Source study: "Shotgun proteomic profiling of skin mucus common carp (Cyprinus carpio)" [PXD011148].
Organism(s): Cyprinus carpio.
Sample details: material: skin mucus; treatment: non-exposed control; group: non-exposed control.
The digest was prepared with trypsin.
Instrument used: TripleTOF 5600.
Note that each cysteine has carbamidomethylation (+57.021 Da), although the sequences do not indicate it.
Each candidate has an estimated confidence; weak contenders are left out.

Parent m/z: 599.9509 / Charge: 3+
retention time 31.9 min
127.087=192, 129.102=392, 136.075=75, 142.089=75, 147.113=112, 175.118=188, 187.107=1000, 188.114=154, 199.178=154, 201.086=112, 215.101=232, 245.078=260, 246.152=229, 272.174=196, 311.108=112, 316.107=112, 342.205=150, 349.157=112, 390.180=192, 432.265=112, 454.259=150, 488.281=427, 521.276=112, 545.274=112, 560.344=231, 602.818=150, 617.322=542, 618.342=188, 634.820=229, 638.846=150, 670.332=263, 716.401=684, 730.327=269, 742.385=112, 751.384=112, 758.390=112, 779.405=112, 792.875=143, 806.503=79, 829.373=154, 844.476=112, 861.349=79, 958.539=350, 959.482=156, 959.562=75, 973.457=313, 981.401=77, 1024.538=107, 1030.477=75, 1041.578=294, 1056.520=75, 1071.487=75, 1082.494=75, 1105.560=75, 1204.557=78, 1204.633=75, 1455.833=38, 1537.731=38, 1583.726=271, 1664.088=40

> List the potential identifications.
1. DVDEAYM[Oxidation]NKVELEAR (99%)

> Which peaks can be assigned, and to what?
136.075 = immonium Y, 175.118 = y(1), 187.107 = a(2), 201.086 = internal EA, 215.101 = b(2), 246.152 = y(2), 390.180 = internal M[Oxidation]NK, 488.281 = y(4), 602.818 = y(10)-CH4SO²⁺, 617.322 = y(5), 634.820 = y(10)²⁺, 670.332 = y(11)²⁺, 844.476 = y(7), 1105.560 = y(9), 1204.633 = y(10)-CH4SO, 1583.726 = y(13)

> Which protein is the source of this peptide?
Keratin 8 (A0A8C2IJM2), residues 217 to 231; it is shared, with other genes numbering 13.

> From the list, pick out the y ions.
y1, y2, y4, y5, y7, y9, y10, y11 and y13.

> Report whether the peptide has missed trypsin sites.
1 missed: after K9.